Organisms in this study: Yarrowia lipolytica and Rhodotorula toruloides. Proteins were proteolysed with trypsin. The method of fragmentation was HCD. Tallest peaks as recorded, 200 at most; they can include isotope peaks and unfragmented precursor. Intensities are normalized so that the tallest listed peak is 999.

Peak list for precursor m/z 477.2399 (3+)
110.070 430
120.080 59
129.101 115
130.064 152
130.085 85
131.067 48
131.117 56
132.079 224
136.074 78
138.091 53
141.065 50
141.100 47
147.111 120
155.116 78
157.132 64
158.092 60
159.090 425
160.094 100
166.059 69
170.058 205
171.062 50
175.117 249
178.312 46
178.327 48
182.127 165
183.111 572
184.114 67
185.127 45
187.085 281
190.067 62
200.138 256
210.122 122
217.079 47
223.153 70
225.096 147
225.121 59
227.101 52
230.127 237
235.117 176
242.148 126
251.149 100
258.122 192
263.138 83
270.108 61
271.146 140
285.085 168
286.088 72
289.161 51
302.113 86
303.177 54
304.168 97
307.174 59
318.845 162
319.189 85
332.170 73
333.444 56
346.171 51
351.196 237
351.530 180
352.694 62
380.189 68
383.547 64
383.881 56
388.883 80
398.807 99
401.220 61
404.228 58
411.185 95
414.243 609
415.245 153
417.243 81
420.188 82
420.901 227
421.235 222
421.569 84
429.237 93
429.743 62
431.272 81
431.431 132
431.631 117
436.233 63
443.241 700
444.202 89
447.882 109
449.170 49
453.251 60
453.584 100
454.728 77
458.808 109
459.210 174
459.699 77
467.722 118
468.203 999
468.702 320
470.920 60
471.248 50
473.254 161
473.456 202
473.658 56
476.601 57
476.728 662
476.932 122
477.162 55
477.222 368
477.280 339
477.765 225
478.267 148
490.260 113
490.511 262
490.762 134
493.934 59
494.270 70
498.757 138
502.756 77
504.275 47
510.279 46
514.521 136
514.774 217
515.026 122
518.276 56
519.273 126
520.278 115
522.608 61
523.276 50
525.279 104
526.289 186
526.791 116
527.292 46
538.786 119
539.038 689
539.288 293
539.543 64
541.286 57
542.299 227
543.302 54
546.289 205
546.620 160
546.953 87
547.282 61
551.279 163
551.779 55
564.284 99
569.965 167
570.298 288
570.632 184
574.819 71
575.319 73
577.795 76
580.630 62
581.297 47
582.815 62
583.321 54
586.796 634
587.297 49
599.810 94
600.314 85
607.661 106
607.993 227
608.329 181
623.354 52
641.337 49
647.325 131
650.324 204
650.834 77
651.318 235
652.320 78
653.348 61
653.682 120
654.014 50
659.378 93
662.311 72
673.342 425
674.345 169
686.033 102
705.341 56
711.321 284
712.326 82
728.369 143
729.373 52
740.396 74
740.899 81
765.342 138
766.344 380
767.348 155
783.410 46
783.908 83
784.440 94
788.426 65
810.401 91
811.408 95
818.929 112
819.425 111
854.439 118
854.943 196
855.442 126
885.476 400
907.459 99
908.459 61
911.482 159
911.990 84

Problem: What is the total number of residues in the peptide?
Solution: It has 12 residues.

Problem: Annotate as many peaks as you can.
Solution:
| m/z | ion |
|---|---|
| 147.111 | y1 +K |
| 431.272 | y3 +QR |
| 546.289 | y4 +D |
| 659.378 | y5 +L |
| 788.426 | y6 +E |
| 885.476 | y7 +P |
| 443.241 | y7^2 |
| 551.279 | y9^2 +SE |
| 586.796 | y10^2 +A |
| 258.122 | b2 +AW |
| 129.101 | y1-H2O |
| 130.085 | y1-NH3 |
| 414.243 | y3-NH3 |
| 498.757 | y8-H2O^2 |
| 577.795 | y10-H2O^2 |
| 230.127 | a2 |
| 159.090 | immonium W |
| 160.094 | immonium W isotope |
| 415.245 | y3-NH3 isotope |
| 551.779 | y9^2 isotope |
| 587.297 | y10^2 isotope |

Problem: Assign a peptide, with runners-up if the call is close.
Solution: AWASEPELDQRK
Confidence: 99%